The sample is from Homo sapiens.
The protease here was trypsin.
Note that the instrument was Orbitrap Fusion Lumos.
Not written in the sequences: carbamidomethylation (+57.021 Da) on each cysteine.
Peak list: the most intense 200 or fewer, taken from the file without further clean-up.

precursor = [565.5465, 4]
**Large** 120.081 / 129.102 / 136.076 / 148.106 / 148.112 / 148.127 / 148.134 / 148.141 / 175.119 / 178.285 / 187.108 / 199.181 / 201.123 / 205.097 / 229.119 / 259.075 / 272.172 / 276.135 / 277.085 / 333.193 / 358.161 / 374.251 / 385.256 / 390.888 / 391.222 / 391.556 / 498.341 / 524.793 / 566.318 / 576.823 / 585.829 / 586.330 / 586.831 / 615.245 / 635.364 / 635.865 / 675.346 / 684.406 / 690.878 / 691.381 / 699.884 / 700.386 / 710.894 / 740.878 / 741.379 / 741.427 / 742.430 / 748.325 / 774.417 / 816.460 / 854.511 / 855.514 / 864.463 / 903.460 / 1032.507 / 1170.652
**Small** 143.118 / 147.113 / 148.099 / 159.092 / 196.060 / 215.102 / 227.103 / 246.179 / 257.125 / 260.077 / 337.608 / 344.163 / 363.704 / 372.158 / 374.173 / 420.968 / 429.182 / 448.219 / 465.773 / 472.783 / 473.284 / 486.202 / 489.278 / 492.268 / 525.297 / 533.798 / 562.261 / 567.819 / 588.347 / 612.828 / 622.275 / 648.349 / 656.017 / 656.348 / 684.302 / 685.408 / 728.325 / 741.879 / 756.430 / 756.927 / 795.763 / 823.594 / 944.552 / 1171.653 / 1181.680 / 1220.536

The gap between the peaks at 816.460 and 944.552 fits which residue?
Observed 128.092, residue mass 128.095, matched to lysine (K).

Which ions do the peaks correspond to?
y(1) 175.119, y(3) 374.251, y(4) 489.278, y(5) 588.347, y(7) 816.460, y(8) 944.552, y(8)^2+ 472.783, y(10) 1170.652, y(10)^2+ 585.829, y(10)^3+ 390.888, y(11)^2+ 635.364, y(12)^2+ 699.884, y(13)^2+ 756.430, y(15)^2+ 864.463, b(2) 205.097, b(3) 276.135, b(7) 748.325, y(6)-17 684.406, y(10)-18^2+ 576.823, y(12)-18^2+ 690.878, int. GAQ 257.125, F immonium 120.081, y(10)^3+ M+1 391.222, y(10)^3+ M+2 391.556, y(10)^2+ M+1 586.330, y(10)^2+ M+2 586.831, y(11)^2+ M+1 635.865, y(6)-17 M+1 685.408, y(12)-18^2+ M+1 691.381, y(12)^2+ M+1 700.386, y(13)^2+ M+1 756.927, y(10) M+1 1171.653

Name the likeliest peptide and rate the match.
1. FGAQQDTIEVPEKDLVDKAR - 99%

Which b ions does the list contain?
b2, b3 and b7.